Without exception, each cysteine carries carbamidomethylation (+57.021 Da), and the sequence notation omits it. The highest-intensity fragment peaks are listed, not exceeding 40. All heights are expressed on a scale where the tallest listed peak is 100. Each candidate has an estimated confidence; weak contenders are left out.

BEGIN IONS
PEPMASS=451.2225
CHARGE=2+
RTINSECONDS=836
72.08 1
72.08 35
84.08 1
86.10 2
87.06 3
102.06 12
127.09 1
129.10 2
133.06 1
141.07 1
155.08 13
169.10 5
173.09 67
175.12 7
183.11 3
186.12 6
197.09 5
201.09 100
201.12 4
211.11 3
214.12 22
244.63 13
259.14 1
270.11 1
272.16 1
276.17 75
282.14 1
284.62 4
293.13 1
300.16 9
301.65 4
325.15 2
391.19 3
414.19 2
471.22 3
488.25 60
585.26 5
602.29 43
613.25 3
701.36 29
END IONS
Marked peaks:
* 175.12 = y1
* 276.17 = y2
* 391.19 = y3
* 488.25 = y4
* 244.63 = y4(2+)
* 602.29 = y5
* 301.65 = y5(2+)
* 701.36 = y6
* 201.09 = b2
* 300.16 = b3
* 414.19 = b4
* 259.14 = y2-NH3
* 471.22 = y4-NH3
* 585.26 = y5-NH3
* 293.13 = y5-NH3(2+)
* 282.14 = b3-H2O
* 173.09 = a2
* 272.16 = a3
* 186.12 = internal VN-CO
* 214.12 = internal VN
* 72.08 = Imm-V
* 87.06 = Imm-N
* 102.06 = Imm-E
Interpretation: AEVNPDTR [0.99]
Molecular formula: C36H60N12O15 | Theoretical neutral mass: 900.4301 Da | Precursor mass error: +0.4 ppm | Cleavages seen: 6 of 7 | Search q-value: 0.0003 | Precursor neutral mass: 900.430 Da | Residues the ladder does not order: A1-E2

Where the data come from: The digest was prepared with trypsin.